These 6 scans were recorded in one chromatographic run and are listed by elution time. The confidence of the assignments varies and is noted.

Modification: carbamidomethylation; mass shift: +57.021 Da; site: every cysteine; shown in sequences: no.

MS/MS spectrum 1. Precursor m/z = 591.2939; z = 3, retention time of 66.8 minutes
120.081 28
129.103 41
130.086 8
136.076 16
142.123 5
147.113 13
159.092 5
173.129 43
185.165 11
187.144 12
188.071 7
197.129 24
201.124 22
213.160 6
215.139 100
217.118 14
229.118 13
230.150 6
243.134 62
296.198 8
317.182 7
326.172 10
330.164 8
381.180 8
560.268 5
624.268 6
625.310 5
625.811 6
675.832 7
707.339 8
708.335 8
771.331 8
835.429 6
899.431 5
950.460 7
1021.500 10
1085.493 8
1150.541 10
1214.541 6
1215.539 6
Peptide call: LEITVEADKFNESM(ox)K selected as M+2
Confidence: 0.99
Lower-ranked matches: none
Fragment annotation:
y1 147.113
y3 381.180
y5 624.268
y6 771.331
y7 899.431
y9 1085.493
y10 1214.541
b2 243.134
y1-H2O 129.103
y1-NH3 130.086
y2-CH4SO 230.150
y3-CH4SO 317.182
y5-CH4SO 560.268
y6-CH4SO 707.339
y7-CH4SO 835.429
y8-CH4SO 950.460
y9-CH4SO 1021.500
y10-CH4SO 1150.541
a2 215.139
internal-TV-CO 173.129
internal-TV 201.124
internal-VE 229.118
internal-TVE 330.164
imm. F 120.081
y10 isotope 1215.539

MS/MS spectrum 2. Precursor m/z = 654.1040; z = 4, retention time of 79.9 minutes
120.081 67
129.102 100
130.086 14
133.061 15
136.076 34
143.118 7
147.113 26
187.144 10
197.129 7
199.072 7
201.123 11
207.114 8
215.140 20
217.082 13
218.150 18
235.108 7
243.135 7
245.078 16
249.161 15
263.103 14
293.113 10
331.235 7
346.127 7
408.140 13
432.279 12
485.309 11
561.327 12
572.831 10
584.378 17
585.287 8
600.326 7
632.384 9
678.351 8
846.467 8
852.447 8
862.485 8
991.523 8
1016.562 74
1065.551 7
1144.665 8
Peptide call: KKEVVFDTDEYIKPGTTVETLAK selected as M+2
Confidence: 0.99
Lower-ranked matches: none
Fragment annotation:
y1 147.113
y2 218.150
y3 331.235
y4 432.279
y5 561.327
y8 862.485
y10 1016.562
y11 1144.665
y11^2 572.831
b2^2 129.102
b4 485.309
b5 584.378
b7 846.467
y1-NH3 130.086
y2-NH3 201.123
internal-TL-CO 187.144
internal-TL-H2O 197.129
internal-DT-H2O 199.072
internal-TL 215.140
internal-DT 217.082
internal-FD-CO 235.108
internal-DE 245.078
internal-FD 263.103
internal-EY 293.113
internal-TDE 346.127
internal-DEY 408.140
internal-PGTTVE 585.287
imm. F 120.081
imm. Y 136.076

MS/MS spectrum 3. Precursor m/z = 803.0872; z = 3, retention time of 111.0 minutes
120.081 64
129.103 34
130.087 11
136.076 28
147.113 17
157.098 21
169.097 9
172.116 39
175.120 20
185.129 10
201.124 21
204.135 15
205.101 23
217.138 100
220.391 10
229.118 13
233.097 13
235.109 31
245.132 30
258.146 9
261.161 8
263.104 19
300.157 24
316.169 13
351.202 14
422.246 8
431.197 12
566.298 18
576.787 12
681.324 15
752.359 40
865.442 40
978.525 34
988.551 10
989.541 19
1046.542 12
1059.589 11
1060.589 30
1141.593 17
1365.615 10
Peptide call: MLADIVKEHDLYLIADEVYR selected as M+1
Confidence: 0.99
Lower-ranked matches: none
Fragment annotation:
y1 175.120
y4 566.298
y5 681.324
y6 752.359
y7 865.442
y8 978.525
y9 1141.593
b2 245.132
b3 316.169
b4 431.197
b10^2 576.787
a2 217.138
internal-LA 185.129
internal-DI-CO 201.124
internal-DI 229.118
internal-KE 258.146
internal-LAD 300.157
imm. Y 136.076

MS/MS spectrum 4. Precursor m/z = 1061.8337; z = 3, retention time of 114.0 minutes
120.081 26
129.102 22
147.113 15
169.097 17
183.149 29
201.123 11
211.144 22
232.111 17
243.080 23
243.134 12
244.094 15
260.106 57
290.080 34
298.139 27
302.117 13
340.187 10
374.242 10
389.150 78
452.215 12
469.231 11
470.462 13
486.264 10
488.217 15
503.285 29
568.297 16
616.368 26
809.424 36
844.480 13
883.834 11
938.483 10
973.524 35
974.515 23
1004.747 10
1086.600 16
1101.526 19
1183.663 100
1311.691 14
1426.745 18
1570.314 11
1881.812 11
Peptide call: VCEVTGEDKFSDNFQDQPIEEVIENIK selected as M+1
Confidence: 0.95
Lower-ranked matches: none
Fragment annotation:
y1 147.113
y3 374.242
y4 503.285
y5 616.368
y7 844.480
y8 973.524
y9 1086.600
y10 1183.663
y12 1426.745
b2 260.106
b3 389.150
b4 488.217
y1-H2O 129.102
a2 232.111
internal-PI-CO 183.149
internal-VT 201.123
internal-PI 211.144
internal-IE 243.134
internal-QD 244.094
internal-CE 290.080
internal-PIE 340.187
internal-PIEE 469.231
internal-PIEEV 568.297
imm. F 120.081

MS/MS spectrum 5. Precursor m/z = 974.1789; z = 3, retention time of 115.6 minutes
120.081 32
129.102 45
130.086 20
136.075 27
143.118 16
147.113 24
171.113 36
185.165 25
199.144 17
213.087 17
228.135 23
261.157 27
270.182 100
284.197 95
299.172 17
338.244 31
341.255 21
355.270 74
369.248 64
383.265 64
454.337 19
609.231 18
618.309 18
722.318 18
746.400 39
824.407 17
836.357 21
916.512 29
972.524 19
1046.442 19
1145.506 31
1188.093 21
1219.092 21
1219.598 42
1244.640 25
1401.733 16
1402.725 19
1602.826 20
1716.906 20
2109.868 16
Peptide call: IGLVVPSYM(ox)NINSIEELN(deam)GIKDELGGK selected as M+1
Confidence: 0.60
Lower-ranked matches: IGLVVPSYM(ox)NINSIEELNGIKDELGGK selected as M+2 [0.25]
The 1 Da shift has two readings: isotope or deamidation.
Fragment annotation, taking the likeliest candidate:
y1 147.113
y3 261.157
y6 618.309
y7 746.400
y9 916.512
y15 1602.826
y22^2 1219.598
b2 171.113
b3 284.197
b4 383.265
y1-H2O 129.102
y1-NH3 130.086
a2 143.118
a4 355.270
internal-LGG 228.135
internal-GLV 270.182
internal-GLVV 369.248
internal-PSYM(ox)N 609.231
internal-PSYM(ox)NI 722.318
imm. Y 136.075

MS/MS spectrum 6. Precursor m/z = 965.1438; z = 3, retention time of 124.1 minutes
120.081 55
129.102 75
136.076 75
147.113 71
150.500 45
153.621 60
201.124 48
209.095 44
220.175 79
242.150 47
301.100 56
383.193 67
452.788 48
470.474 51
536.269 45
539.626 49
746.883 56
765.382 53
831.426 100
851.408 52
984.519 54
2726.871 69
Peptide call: AAVEAGAPDGLIQCMSILTVEGTAELM(ox)K selected as M+2
Confidence: 0.55
Lower-ranked matches: none
Fragment annotation:
y1 147.113
y7 765.382
y7^2 383.193
b3 242.150
y1-H2O 129.102

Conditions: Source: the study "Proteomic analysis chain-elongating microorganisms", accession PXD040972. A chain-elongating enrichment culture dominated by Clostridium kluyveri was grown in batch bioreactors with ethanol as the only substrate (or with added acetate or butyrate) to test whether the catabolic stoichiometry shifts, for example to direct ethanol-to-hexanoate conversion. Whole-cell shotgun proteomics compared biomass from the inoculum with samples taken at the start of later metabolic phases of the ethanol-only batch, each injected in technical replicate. Recorded for this sample: organism: Clostridium kluyveri-dominated enrichment culture; material: cell pellet; medium: mineral medium. The digesting enzyme was trypsin. Fragment spectra were generated by HCD and measured on Q Exactive.